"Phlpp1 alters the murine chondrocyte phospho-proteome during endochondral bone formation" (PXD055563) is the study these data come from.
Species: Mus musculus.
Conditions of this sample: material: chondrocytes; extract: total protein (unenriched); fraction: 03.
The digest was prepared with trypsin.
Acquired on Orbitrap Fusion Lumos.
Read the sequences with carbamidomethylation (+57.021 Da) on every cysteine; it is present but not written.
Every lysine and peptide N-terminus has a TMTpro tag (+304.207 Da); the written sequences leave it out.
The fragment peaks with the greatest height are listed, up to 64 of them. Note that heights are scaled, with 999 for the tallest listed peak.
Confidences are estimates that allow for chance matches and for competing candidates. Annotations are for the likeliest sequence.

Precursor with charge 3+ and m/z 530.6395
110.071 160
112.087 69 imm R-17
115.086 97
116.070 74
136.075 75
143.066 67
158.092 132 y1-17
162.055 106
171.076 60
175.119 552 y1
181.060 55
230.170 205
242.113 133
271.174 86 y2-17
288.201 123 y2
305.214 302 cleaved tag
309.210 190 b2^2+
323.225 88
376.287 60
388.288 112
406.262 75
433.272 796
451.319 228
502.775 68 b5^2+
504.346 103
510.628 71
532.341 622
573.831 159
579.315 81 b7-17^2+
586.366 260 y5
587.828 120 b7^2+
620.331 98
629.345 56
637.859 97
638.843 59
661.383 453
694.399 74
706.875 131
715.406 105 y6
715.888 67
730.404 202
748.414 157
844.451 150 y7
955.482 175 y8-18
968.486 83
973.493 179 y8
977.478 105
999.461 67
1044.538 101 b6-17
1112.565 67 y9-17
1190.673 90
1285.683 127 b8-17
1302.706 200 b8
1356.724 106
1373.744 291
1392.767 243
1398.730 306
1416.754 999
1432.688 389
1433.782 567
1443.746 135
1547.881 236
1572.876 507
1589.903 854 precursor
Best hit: RREEEGLQLR
Estimated probability: 50%
Alternative assignments: RREEEGIQLR (50%)
The sequence fits with Ile and with Leu.
Observed mass: 1588.897 Da